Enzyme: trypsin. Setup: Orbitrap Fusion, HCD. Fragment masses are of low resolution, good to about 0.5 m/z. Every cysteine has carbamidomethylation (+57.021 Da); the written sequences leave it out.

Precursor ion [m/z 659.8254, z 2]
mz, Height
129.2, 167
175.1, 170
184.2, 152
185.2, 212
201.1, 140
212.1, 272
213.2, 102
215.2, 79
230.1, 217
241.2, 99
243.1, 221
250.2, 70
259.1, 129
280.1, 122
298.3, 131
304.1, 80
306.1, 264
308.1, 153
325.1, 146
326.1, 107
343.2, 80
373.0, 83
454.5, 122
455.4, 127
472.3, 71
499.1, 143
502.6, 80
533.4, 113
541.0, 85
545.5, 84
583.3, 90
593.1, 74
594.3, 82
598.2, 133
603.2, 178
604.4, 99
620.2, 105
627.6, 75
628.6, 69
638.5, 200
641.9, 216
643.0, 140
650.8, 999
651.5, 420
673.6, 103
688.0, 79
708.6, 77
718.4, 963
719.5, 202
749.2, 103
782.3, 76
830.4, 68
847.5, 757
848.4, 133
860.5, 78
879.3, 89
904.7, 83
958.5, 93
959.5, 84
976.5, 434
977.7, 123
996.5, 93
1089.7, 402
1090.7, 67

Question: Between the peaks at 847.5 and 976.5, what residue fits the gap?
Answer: Delta = 129.0; match: glutamate (E) (residue mass 129.0).

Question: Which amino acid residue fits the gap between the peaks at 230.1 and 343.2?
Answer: A difference of 113.1 is observed; it matches leucine or isoleucine (L/I), residue mass 113.1.

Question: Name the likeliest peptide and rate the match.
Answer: QTLEEGGANLMR
Confidence in the match: 99%

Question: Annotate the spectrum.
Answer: {"prec-H2O++": 650.8, "y7": 718.4, "y8": 847.5, "y9": 976.5, "y10": 1089.7, "b2-H2O": 212.1, "y2": 306.1, "b2": 230.1, "y7 iso1": 719.5, "y1": 175.1, "y8 iso1": 848.4, "b4-NH3": 455.4, "y9 iso1": 977.7, "y4": 533.4, "b10-NH3": 996.5, "y9-H2O": 958.5, "b5-H2O": 583.3, "y10++": 545.5, "b3": 343.2, "b4": 472.3, "y8-NH3": 830.4, "y10 iso1": 1090.7}